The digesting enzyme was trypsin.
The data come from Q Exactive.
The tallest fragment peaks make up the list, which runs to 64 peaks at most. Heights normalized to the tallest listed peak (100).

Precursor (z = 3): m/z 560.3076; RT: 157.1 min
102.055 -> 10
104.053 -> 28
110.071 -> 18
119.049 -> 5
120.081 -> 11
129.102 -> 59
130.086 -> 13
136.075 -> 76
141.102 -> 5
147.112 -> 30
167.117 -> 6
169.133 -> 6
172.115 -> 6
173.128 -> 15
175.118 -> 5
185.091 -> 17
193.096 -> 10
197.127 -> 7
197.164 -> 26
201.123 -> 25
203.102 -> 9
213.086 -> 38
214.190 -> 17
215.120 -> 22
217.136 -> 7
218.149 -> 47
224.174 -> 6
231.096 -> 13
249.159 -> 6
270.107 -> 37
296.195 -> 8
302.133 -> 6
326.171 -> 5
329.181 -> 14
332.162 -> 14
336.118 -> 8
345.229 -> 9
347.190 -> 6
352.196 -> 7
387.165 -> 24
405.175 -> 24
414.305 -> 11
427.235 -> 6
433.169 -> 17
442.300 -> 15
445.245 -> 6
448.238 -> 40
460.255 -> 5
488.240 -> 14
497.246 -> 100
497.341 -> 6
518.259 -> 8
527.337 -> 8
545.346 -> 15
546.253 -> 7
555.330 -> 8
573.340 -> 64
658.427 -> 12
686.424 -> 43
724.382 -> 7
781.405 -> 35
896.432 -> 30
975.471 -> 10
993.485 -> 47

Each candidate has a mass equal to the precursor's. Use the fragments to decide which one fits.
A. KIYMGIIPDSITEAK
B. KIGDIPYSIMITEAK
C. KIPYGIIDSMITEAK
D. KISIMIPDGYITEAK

KISIMIPDGYITEAK (D). Matched b and y ion counts: 4 for A, 4 for B, 4 for C and 12 for D.

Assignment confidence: firm
Assignments:
m/z 497.25: y9^2
m/z 136.08: immonium Y
m/z 573.34: b5
m/z 129.10: y1-H2O
m/z 993.49: y9
m/z 218.15: y2
m/z 686.42: b6
m/z 448.24: y4
m/z 213.09: int. PD
m/z 270.11: int. PDG
m/z 781.41: y7
m/z 147.11: y1
m/z 896.43: y8
m/z 104.05: immonium M
m/z 201.12: y2-NH3
m/z 433.17: int. PDGY
m/z 214.19: a2
m/z 185.09: int. PD-CO
m/z 442.30: b4
m/z 545.35: a5
m/z 488.24: y9-H2O^2
m/z 332.16: int. SIM
m/z 329.18: y3-H2O
m/z 231.10: int. TE
m/z 130.09: y1-NH3
m/z 658.43: a6
m/z 414.31: a4
m/z 975.47: y9-H2O
m/z 102.06: immonium E
m/z 203.10: int. TE-CO
m/z 336.12: int. DGY
m/z 555.33: b5-H2O
m/z 546.25: int. PDGYI
m/z 724.38: y6
m/z 302.13: int. TEA
m/z 347.19: y3
m/z 224.17: b2-H2O
m/z 445.25: int. ISIM
m/z 326.17: int. IPD